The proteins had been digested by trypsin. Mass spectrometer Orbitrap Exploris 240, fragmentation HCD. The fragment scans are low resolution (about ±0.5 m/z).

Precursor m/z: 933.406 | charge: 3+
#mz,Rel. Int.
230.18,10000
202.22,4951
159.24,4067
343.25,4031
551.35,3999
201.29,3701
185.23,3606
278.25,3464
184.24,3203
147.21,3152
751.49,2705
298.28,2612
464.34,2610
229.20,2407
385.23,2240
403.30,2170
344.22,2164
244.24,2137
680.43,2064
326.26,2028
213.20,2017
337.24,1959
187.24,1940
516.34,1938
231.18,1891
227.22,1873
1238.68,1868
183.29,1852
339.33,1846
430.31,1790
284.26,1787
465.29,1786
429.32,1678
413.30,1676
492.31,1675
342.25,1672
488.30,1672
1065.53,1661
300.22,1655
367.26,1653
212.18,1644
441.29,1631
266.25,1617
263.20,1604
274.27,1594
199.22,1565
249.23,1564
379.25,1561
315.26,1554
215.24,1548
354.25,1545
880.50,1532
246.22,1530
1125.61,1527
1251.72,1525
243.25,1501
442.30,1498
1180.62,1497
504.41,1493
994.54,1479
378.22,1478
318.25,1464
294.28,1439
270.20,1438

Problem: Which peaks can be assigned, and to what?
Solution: 147.21 = y1+ +K; 278.25 = y2+ +M; 464.34 = y3+ +W; 551.35 = y4+ +S; 680.43 = y5+ +E; 751.49 = y6+ +A; 880.50 = y7+ +E; 994.54 = y8+ +N; 1065.53 = y9+ +A; 1180.62 = y10+ +D; 1251.72 = y11+ +A; 230.18 = b2+ +ND; 343.25 = b3+ +L; 212.18 = b2-H2O+; 326.26 = b3-NH3+; 202.22 = a2+; 315.26 = a3+; 430.31 = a4+; 159.24 = imm(W)

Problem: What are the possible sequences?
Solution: {"NDLDDSLQAHQYFADANEAESWMK": 0.99}

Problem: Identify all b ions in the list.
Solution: b2 and b3.

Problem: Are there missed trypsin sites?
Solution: It has none.

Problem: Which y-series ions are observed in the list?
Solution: y1, y2, y3, y4, y5, y6, y7, y8, y9, y10 and y11.